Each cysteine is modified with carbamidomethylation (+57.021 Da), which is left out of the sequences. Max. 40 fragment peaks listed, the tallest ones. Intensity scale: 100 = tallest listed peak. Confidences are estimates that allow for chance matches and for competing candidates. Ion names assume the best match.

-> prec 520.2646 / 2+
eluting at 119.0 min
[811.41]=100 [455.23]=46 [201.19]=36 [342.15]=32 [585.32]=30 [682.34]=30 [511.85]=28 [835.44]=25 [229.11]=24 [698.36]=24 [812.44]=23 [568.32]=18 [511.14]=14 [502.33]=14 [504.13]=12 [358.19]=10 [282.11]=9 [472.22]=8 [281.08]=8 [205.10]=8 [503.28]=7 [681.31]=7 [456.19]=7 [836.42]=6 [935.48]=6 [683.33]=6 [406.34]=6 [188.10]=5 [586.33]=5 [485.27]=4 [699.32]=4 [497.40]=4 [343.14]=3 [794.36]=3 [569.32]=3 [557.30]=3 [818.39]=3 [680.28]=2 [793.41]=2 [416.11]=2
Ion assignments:
m/z 205.10: y1
m/z 342.15: y2
m/z 455.23: y3
m/z 568.32: y4
m/z 682.34: y5
m/z 811.41: y6
m/z 406.34: y6++
m/z 229.11: b2
m/z 358.19: b3
m/z 472.22: b4
m/z 585.32: b5
m/z 698.36: b6
m/z 835.44: b7
m/z 188.10: y1-NH3
m/z 793.41: y6-H2O
m/z 794.36: y6-NH3
m/z 680.28: b6-H2O
m/z 681.31: b6-NH3
m/z 818.39: b7-NH3
m/z 201.19: a2
m/z 557.30: a5
m/z 511.14: parent-H2O++
m/z 456.19: y3 isotope
m/z 569.32: y4 isotope
m/z 586.33: b5 isotope
m/z 683.33: y5 isotope
m/z 699.32: b6 isotope
m/z 812.44: y6 isotope
m/z 836.42: b7 isotope
Assignment: DIENILHW
Estimated confidence: 0.99
Runners-up: none
Molecular formula: C48H70N12O14
Monoisotopic mass: 1038.5134 Da
Share of listed intensity explained: 83%
Cleavages seen: 6 of 7
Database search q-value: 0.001
Taxon: Homo sapiens
Observed mass: 1038.515 Da
Cleavage: one end was not made by the enzyme
Order not shown by the fragments: D1-I2

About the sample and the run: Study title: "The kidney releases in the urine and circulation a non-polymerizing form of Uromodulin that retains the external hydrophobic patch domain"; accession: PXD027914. Species of origin: Homo sapiens. Sample conditions: method: Orbitrap Fusion Lumos, chymotrypsin digest, CID. Proteolytic enzyme: chymotrypsin. Precursor fragmentation: CID. Fragment tolerance: 0.5 m/z.